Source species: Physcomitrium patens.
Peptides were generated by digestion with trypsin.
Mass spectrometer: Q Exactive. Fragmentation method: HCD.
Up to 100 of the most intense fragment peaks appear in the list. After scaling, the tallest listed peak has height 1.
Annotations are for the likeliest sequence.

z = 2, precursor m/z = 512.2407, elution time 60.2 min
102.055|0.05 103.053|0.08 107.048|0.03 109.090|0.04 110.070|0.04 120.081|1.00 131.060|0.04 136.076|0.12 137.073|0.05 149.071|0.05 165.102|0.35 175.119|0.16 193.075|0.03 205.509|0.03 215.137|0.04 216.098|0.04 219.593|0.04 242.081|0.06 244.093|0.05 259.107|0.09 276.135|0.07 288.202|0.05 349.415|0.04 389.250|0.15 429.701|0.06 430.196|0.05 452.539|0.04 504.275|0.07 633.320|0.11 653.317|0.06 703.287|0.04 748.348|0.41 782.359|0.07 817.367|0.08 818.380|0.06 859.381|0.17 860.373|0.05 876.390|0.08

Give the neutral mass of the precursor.
First m/z − 1.00728, then × 2: 1022.467 Da.

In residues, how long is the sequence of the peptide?
The peptide is 8 residues long.

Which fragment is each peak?
175.119 = y1 | 288.202 = y2 | 389.250 = y3 | 504.275 = y4 | 633.320 = y5 | 748.348 = y6 | 876.390 = y7 | 276.135 = b2 | 859.381 = y7-NH3 | 429.701 = y7-H2O++ | 430.196 = y7-NH3++ | 259.107 = b2-NH3 | 215.137 = int. TI | 216.098 = int. QD-CO | 244.093 = int. QD | 102.055 = Imm-E | 120.081 = Imm-F

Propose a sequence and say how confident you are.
{"FQDEDTIR": 0.99}

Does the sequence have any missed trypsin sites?
Zero missed sites.

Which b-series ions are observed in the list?
b2.

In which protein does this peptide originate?
RRM domain-containing protein (LOC112289852, A0A2K1JRZ2), residues 431 to 438.

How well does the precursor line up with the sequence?
Calculation gives m/z 512.2407, hence an error of 0.0 ppm.